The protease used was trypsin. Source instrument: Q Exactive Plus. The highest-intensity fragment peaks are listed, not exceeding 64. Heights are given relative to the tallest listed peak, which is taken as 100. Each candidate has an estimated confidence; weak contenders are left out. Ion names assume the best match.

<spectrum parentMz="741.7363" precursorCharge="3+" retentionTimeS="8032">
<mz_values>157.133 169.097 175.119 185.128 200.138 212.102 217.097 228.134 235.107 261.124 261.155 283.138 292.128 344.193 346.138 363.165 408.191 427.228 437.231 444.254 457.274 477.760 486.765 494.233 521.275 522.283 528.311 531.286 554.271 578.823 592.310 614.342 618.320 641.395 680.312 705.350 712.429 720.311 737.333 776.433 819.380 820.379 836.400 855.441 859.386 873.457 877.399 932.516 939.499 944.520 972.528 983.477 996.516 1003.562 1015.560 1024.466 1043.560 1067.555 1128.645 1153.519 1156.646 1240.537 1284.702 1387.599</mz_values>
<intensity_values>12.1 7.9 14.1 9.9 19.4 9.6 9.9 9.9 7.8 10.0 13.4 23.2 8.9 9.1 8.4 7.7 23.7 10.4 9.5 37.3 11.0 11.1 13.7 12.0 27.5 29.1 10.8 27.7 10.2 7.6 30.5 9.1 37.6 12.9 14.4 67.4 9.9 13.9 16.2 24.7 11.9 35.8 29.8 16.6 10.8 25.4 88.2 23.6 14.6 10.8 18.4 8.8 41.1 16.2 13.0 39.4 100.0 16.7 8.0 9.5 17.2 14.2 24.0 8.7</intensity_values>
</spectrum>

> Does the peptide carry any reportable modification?
Yes. What should be reported: oxidation on M18.

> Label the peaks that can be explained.
261.16 y2 | 408.19 y3 | 521.28 y4 | 592.31 y5 | 776.43 y7 | 939.50 y8 | 996.52 y9 | 1067.56 y10 | 228.13 b2 | 873.46 b7 | 437.23 b7^2+ | 972.53 b8 | 486.77 b8^2+ | 1043.56 b9 | 522.28 b9^2+ | 1156.65 b10 | 578.82 b10^2+ | 614.34 b11^2+ | 1284.70 b12 | 344.19 y3-64 | 457.27 y4-64 | 528.31 y5-64 | 641.40 y6-64 | 712.43 y7-64 | 932.52 y9-64 | 855.44 b7-18 | 477.76 b8-18^2+ | 200.14 a2 | 1015.56 a9 | 1128.65 a10 | 292.13 internal AGY | 363.17 internal AGYA

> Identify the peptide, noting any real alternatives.
NLQRPYTVAIAGYALALM(ox)NK
Match probability: 0.99

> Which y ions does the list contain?
y2, y3, y4, y5, y7, y8, y9 and y10.

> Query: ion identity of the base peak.
The ion b9 accounts for m/z 1043.560: the first 9 residues (NLQRPYTVA), charge 1+.

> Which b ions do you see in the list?
b2, b7, b8, b9, b10, b11 and b12.